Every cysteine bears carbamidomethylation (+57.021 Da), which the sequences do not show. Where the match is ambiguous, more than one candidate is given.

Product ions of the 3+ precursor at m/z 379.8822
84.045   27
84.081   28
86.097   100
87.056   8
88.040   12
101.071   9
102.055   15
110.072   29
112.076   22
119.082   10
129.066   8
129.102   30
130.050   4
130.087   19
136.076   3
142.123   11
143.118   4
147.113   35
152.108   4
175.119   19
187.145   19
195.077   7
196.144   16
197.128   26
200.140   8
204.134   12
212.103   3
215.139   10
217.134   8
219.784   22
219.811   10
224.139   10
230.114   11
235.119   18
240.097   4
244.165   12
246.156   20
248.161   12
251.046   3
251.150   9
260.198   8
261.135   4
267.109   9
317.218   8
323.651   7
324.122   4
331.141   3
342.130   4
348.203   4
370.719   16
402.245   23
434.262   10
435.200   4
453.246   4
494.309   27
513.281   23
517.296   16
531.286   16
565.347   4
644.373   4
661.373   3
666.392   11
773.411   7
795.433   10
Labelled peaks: y1 147.113; y2 260.198; y4 494.309; y5 565.347; y6 666.392; y7 795.433; b2 215.139; y1-18 129.102; y1-17 130.087; y8-18^2 453.246; b2-18 197.128; a2 187.145; internal PHL 348.203; E-18 immonium 84.045; K-17 immonium 84.081; L/I immonium 86.097; Q immonium 101.071; E immonium 102.055; H immonium 110.072
Sequence: LTQETAPHLK (firm)
Chemical formula: C50H84N14O16
Monoisotopic mass: 1136.6190 Da
Bonds covered: 7 of 9
Protein match: Luciferin 4-monooxygenase (pdgy, Q9VXZ8)
Taxon: Drosophila melanogaster
Neutral mass: 1136.625 Da
Order not shown by the fragments: L1-T2, P7-H8

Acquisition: Species: Drosophila melanogaster. Conditions of this sample: material: flight muscle. Digestion enzyme: trypsin. The peptide ions were fragmented by HCD; the mass spectrometer was Q Exactive HF.